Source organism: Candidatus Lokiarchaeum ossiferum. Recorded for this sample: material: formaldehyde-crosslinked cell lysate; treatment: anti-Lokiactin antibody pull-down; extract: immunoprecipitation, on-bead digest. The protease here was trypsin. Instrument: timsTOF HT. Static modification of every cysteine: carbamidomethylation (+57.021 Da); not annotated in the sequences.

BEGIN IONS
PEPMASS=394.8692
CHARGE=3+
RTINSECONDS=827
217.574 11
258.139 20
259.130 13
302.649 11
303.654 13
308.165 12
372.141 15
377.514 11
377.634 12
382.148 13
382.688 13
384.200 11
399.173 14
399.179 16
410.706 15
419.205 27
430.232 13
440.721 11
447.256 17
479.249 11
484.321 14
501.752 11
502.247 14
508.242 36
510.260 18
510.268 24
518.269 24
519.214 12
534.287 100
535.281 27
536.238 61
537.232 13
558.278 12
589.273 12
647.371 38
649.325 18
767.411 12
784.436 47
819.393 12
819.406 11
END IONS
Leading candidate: FNHHISTAQK
Assignment confidence: near certain, 99%
Chemical formula: C52H79N17O15
Theoretical neutral mass: 1181.5942 Da
Precursor mass error: -7.1 ppm
Protein: Uncharacterized protein (NEF87_004809, A0ABY6I1E4)
Location: 210-219
Species: Candidatus Lokiarchaeum
Assigned peaks:
259.130  y5-NH3²⁺
382.148  b3-NH3
384.200  y7-NH3²⁺
399.179  b3
419.205  b7²⁺
430.232  y4-NH3
447.256  y4
508.242  a4
518.269  y9²⁺
519.214  b4-NH3
534.287  y5
536.238  b4
647.371  y6
649.325  b5
767.411  y7-NH3
784.436  y7
819.393  b7-H2O